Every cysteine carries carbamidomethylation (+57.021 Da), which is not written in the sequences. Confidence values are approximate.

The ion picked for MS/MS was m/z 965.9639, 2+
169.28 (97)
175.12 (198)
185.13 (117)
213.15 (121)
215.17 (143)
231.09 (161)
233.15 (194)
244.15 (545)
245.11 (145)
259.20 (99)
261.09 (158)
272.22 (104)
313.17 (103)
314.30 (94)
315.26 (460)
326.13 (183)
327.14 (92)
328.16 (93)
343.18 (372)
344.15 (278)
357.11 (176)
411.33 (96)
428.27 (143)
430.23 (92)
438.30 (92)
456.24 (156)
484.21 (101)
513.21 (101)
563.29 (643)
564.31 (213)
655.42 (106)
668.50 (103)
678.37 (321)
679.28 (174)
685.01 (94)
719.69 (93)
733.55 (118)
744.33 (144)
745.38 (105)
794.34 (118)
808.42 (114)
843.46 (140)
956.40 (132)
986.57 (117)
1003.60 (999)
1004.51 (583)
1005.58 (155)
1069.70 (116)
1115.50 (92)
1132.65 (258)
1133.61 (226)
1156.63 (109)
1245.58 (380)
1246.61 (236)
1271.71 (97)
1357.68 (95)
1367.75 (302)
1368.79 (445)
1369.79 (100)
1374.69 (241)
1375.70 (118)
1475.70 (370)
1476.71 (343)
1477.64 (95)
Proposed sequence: AGDVITELEPIDDAWMR
Estimated confidence: 99%
Modified residues: none | Molecular formula: C84H131N21O29S | Calculated monoisotopic mass: 1929.9142 Da | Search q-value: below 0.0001 | Protein's organism: Mus musculus | Observed mass: 1929.913 Da | Order not shown by the fragments: A1-D3, P10-D12, A14-M16
Annotation: 175.12 y1; 563.29 y4; 678.37 y5; 1003.60 y8; 1132.65 y9; 1245.58 y10; 1374.69 y11; 1475.70 y12; 244.15 b3; 343.18 b4; 456.24 b5; 1368.79 b13; 1115.50 y9-NH3; 1357.68 y11-NH3; 438.30 b5-H2O; 315.26 a4; 428.27 a5; 564.31 y4 M+1; 679.28 y5 M+1; 1004.51 y8 M+1; 1133.61 y9 M+1; 1246.61 y10 M+1; 1369.79 b13 M+1; 1375.70 y11 M+1; 1476.71 y12 M+1

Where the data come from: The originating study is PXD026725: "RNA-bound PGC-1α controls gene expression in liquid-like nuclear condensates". Species of origin: Mus musculus. The proteins underwent trypsin digestion. The fragment scans are low resolution (about ±0.5 m/z).